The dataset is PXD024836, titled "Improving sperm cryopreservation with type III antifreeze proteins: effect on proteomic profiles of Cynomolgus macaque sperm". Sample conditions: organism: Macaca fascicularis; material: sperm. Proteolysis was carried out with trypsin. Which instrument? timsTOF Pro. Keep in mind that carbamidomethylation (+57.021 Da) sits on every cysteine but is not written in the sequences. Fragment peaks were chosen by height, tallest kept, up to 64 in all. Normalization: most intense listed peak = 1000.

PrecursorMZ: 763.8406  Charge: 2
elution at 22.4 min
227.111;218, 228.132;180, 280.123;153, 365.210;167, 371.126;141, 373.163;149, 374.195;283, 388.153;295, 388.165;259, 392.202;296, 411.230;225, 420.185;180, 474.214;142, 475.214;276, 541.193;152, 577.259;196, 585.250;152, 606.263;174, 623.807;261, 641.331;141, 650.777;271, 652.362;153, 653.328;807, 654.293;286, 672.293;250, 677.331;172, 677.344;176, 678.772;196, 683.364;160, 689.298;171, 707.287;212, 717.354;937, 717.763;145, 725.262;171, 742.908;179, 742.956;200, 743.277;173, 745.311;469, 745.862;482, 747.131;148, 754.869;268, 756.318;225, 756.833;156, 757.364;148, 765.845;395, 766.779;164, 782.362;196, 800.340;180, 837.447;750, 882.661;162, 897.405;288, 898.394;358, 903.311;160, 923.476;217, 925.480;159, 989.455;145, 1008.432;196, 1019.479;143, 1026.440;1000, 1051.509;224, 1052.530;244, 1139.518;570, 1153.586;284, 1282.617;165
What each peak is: y2 at 227.111, y4 at 411.230, y7 at 653.328, y8 at 782.362, y9 at 897.405, y10 at 1026.440, y11 at 1139.518, b2 at 228.132, b3 at 388.165, b6 at 745.311, y10-H2O at 1008.432
Call: LNCIEDEGGQALAH
Reliability: 99%
Error: -10.8 ppm | Matched intensity: 27% | Precursor neutral mass: 1525.667 Da | Specificity: one end was not made by the enzyme